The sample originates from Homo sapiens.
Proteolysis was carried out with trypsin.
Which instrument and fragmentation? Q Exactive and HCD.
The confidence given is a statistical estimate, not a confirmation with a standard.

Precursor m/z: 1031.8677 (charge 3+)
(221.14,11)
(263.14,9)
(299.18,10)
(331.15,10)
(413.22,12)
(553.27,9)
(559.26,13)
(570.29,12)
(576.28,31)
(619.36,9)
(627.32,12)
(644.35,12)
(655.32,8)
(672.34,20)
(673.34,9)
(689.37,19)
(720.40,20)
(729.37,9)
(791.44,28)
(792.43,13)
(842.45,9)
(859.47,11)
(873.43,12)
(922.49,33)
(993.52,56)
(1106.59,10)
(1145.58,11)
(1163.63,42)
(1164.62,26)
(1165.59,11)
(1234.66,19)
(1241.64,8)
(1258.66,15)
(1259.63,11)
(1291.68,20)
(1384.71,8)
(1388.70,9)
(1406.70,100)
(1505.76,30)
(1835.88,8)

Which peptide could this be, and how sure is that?
ANLNYIGLDGNIGC(cam)LVN(deam)GAGLAMATMDIIK [98%]

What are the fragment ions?
299.18 is b3; 331.15 is int IGC(cam); 413.22 is b4; 559.26 is b5-NH3; 576.28 is b5; 619.36 is y5; 672.34 is b6-NH3; 689.37 is b6; 720.40 is y6; 729.37 is b7-NH3; 791.44 is y7; 842.45 is b8-NH3; 859.47 is b8; 922.49 is y8; 993.52 is y9; 1106.59 is y10; 1145.58 is b11; 1163.63 is y11; 1165.59 is y23-H2O(2+); 1234.66 is y12; 1241.64 is b12-NH3; 1258.66 is b12; 1259.63 is y25(2+); 1291.68 is y13; 1388.70 is y14-H2O; 1406.70 is y14; 1505.76 is y15; 1835.88 is y18

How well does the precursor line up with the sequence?
Calc. m/z 1031.8521, error +15.1 ppm.